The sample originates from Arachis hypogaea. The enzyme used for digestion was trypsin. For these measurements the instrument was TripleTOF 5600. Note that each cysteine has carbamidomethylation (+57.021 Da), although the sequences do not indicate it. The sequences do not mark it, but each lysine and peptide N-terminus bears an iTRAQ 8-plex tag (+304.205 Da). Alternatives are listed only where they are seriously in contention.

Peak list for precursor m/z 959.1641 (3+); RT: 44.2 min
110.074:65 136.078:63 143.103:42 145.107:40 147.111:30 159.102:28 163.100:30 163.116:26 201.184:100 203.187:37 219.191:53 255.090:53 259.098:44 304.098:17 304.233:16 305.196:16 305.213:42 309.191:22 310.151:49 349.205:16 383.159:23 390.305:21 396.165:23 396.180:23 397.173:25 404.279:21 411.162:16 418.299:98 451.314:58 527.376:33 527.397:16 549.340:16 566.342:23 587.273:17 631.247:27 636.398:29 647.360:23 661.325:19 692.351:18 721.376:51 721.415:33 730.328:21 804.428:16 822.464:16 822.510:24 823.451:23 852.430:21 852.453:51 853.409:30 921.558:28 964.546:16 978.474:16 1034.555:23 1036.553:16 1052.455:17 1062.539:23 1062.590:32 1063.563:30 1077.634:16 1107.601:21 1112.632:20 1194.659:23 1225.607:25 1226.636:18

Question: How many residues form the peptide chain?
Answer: 20 residues in total.

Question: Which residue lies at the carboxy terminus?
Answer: Lysine (K).

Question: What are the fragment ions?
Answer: {"451.31": "y1 +K", "636.40": "y3 +AN", "822.46": "y4 +W", "921.56": "y5 +V", "1036.55": "y6 +D", "1107.60": "y7 +A", "1194.66": "y8 +S", "418.30": "b1 +I", "549.34": "b2 +M", "721.38": "b4 +GD", "852.43": "b5 +M", "1225.61": "b8 +PIY", "390.31": "a1", "411.16": "int. HSAD", "136.08": "immonium Y", "305.21": "intact tag"}

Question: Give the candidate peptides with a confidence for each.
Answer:
1) IMGDMPIYVGYHSADVWANK | confident, 99%

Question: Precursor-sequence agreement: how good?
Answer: The deviation from the calculated m/z of 959.1625 is +1.6 ppm.